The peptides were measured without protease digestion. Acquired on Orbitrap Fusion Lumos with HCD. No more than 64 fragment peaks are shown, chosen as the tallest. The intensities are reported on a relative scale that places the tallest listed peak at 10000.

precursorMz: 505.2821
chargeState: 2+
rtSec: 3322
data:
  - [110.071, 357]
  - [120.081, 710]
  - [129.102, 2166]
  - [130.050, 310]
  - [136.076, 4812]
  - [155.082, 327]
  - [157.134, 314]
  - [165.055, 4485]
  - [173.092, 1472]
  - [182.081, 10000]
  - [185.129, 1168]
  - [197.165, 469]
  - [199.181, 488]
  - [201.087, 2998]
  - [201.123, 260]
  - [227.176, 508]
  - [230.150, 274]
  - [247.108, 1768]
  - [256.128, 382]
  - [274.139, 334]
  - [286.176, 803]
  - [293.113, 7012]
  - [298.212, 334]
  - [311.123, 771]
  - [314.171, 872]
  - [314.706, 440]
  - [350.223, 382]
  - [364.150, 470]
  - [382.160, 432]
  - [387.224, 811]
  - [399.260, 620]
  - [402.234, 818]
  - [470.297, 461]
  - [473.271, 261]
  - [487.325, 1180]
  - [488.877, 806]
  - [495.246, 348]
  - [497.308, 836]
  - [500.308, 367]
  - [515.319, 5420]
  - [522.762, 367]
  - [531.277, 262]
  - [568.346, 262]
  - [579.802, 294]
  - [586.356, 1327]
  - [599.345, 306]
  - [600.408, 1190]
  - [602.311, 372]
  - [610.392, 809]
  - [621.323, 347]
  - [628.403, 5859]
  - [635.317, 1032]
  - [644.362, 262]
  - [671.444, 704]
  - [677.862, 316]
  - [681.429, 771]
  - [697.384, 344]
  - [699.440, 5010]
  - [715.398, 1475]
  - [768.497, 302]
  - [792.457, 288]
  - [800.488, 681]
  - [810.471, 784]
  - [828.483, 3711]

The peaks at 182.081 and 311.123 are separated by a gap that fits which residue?
Difference 129.042, in line with glutamate (E) (residue mass 129.043).

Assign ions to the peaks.
| m/z | ion |
|---|---|
| 136.076 | imm(Y) |
| 155.082 | internal TA-H2O |
| 157.134 | internal AI-CO |
| 173.092 | internal TA |
| 182.081 | y1 |
| 185.129 | internal AI |
| 199.181 | internal II-CO |
| 201.087 | internal AE |
| 227.176 | internal II |
| 230.150 | b2 |
| 256.128 | internal TTA-H2O |
| 274.139 | internal TTA |
| 286.176 | internal TAI |
| 293.113 | y2-H2O |
| 298.212 | internal AII |
| 311.123 | y2 |
| 314.171 | b3-NH3 |
| 314.706 | b6++ |
| 350.223 | b7++ |
| 364.150 | y3-H2O |
| 382.160 | y3 |
| 387.224 | internal TTAI |
| 399.260 | internal TAII |
| 402.234 | b4 |
| 487.325 | a5 |
| 495.246 | y4 |
| 497.308 | b5-H2O |
| 515.319 | b5 |
| 600.408 | a6 |
| 610.392 | b6-H2O |
| 628.403 | b6 |
| 671.444 | a7 |
| 681.429 | b7-H2O |
| 699.440 | b7 |
| 800.488 | a8 |
| 810.471 | b8-H2O |
| 828.483 | b8 |

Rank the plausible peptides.
KTTAIIAEY
Probability: 0.99

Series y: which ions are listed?
y1, y2, y3 and y4.